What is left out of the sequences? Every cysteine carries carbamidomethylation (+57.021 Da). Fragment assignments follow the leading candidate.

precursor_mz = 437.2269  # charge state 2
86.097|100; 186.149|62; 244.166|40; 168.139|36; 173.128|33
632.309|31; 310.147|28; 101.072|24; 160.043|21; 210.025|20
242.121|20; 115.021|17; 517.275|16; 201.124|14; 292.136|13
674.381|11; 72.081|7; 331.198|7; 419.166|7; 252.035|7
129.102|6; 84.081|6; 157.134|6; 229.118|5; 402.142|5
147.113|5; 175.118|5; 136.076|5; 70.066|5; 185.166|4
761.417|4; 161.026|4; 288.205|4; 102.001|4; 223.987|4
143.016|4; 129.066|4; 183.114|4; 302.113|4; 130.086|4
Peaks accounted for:
  147.113 y1
  244.166 y2
  331.198 y3
  517.275 y4
  632.309 y5
  129.066 b2
  129.102 y1-H2O
  130.086 y1-NH3
  101.072 a2
  70.066 Imm-P
  84.081 Imm-K-NH3
  86.097 Imm-L/I
Best hit: GAIDWSPK
Assignment confidence: very high
Theoretical neutral mass: 872.4392 Da
Precursor error: +0.0 ppm
Bonds covered: 6 of 7
Protein match: Ketol-acid reductoisomerase, mitochondrial (BJF96_g7234, A0A2J8BXJ1)
Taxon: Verticillium dahliae
Precursor neutral mass: 872.439 Da

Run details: The origin of the sample is Verticillium dahliae JR2. The digest was prepared with trypsin. Which instrument? Q Exactive HF. Fragment peaks have been charge-reduced to 1+ wherever their charge could be determined.